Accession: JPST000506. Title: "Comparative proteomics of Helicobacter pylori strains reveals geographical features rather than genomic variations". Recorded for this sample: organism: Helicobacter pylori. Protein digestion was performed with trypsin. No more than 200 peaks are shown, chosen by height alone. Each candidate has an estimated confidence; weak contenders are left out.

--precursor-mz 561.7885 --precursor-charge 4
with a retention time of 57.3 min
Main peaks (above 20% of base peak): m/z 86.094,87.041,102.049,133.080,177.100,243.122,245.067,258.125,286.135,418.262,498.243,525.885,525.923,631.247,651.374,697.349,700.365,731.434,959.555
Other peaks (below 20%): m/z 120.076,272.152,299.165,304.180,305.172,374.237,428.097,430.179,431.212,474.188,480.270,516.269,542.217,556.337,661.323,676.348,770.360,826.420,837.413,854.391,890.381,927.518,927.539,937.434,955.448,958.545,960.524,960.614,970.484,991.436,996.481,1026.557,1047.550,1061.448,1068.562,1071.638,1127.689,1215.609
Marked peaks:
86.094	imm(L/I)
374.237	y3+
542.217	b5-H2O+
631.247	b6+
958.545	y9+
1071.638	y10+
Best match: DELSDAIDSNLILEASAINIK
Conf.: 60%
Also possible: n/a
Measured neutral mass: 2243.125 Da